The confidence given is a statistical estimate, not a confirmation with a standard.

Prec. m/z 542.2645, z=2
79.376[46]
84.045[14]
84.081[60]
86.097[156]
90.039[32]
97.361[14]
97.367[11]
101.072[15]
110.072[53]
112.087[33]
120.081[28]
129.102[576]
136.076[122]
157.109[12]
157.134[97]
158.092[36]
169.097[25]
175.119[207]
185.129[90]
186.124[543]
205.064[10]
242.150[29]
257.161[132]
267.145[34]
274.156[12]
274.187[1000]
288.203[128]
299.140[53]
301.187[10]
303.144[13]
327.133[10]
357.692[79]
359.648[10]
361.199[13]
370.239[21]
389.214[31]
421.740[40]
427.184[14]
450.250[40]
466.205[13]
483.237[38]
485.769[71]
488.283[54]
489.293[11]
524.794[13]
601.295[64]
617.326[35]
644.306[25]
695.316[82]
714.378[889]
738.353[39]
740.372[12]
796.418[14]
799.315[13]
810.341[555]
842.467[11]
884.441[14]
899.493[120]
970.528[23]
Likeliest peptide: YYRPDDVR
Match confidence: 99%
Molecular formula: C48H70N14O15 | Monoisotopic mass: 1082.5145 Da | Precursor error: -0.1 ppm | Bonds covered: 5 of 7 | From protein: Putative transcriptional regulator, MerR family (Pden_1864, A1B367) | Residues: 46-53 | Species: Paracoccus denitrificans | Precursor neutral mass: 1082.514 Da
Annotated peaks:
112.087	R-NH3 immonium
136.076	Y immonium
157.109	y_1-H2O
158.092	y_1-NH3
175.119	y_1
257.161	y_2-NH3
274.187	y_2
299.140	a_2
327.133	b_2
389.214	y_3
427.184	int. PDDV
466.205	b_3-NH3
483.237	b_3
601.295	y_5
695.316	b_5
740.372	y_6-NH3
810.341	b_6
Probably co-isolated: LAGKPEAEIR [z=2] - b_2 185.129, b_3 242.150, y_2 288.203, y_4 488.283, y_5 617.326, y_6 714.378, b_8 796.418, y_8 899.493, y_9 970.528

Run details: The sample material stems from Paracoccus denitrificans SD1. The digesting enzyme was trypsin. Instrument: Orbitrap Exploris 480, HCD.